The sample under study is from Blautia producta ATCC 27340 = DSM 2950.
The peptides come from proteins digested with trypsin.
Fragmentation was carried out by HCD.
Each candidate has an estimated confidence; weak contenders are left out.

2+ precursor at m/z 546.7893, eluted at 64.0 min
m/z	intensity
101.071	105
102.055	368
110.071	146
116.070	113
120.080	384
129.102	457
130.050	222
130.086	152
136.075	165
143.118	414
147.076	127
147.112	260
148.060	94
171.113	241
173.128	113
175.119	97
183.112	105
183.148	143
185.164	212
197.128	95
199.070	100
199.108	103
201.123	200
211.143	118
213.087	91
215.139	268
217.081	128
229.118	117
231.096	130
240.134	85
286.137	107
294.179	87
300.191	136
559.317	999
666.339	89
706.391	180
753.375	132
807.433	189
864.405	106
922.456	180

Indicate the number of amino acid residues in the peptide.
The peptide is 10 residues long.

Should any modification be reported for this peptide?
The answer is no.

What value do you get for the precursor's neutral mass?
1091.564 Da, obtained as 2 × (m/z − 1.00728).

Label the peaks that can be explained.
175.119 = y1; 559.317 = y5; 706.391 = y6; 807.433 = y7; 922.456 = y8; 171.113 = b2; 286.137 = b3; 143.118 = a2; 120.080 = imm. F

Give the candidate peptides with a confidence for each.
1) GLDTFPVTSR - 0.99